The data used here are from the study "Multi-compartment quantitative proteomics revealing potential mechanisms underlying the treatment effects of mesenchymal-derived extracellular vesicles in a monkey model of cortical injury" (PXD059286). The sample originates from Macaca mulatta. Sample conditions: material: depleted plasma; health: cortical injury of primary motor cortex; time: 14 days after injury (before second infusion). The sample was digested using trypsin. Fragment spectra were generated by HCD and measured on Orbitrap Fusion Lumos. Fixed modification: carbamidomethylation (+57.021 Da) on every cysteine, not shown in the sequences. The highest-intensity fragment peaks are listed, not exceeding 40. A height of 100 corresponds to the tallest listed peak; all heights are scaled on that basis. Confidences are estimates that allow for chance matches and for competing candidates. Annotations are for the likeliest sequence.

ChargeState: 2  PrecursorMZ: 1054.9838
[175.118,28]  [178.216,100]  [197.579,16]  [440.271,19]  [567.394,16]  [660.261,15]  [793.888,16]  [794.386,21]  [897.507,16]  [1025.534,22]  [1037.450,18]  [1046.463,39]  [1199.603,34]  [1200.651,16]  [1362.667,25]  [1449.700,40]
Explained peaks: 175.118 -> y1+; 440.271 -> y3+; 897.507 -> y7+; 1025.534 -> y8+; 1199.603 -> y10+; 1362.667 -> y11+; 1449.700 -> y12+; 793.888 -> y13++; 660.261 -> b7+; 1046.463 -> p-NH3++; 794.386 -> y13++ iso1
Possible identities:
1) SSSSSSHSYSSQTNEIHKR, probability 0.90
Mods: none
Formula: C84H133N29O35
Precursor error: +0.5 ppm
Intensity explained: 62%
Observed mass: 2107.953 Da
Residues the ladder does not order: T13-I16, H17-K18